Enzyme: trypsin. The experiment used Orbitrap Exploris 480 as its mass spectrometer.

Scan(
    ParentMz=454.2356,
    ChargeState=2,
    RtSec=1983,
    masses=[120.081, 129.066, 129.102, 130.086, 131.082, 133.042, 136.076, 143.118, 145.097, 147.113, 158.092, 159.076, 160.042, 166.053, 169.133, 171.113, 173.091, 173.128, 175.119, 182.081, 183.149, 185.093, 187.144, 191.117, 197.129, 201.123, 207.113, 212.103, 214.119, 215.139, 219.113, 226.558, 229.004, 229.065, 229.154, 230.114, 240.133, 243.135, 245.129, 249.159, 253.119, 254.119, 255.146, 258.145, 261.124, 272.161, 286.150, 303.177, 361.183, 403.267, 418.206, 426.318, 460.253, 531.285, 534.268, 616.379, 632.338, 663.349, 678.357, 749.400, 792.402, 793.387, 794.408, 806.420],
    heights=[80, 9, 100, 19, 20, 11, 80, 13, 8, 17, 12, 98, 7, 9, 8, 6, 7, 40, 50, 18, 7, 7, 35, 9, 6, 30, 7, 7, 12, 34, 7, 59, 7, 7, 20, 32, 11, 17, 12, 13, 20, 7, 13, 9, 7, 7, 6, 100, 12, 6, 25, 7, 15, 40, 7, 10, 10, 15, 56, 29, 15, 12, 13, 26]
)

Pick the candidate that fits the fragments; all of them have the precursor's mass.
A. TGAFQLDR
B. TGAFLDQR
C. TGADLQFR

Choose B, TGAFLDQR. b and y ions that find a matching peak: 7 for A, 9 for B and 6 for C.

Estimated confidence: 99%
Fragment annotation: immonium F 120.081; internal GA 129.066; a(2) 131.082; y(1)-NH3 158.092; b(2) 159.076; y(1) 175.119; internal AF-CO 191.117; b(3)-H2O 212.103; internal AF 219.113; b(3) 230.114; y(2)-NH3 286.150; y(2) 303.177; y(3) 418.206; y(4) 531.285; y(5) 678.357; y(6) 749.400; y(7) 806.420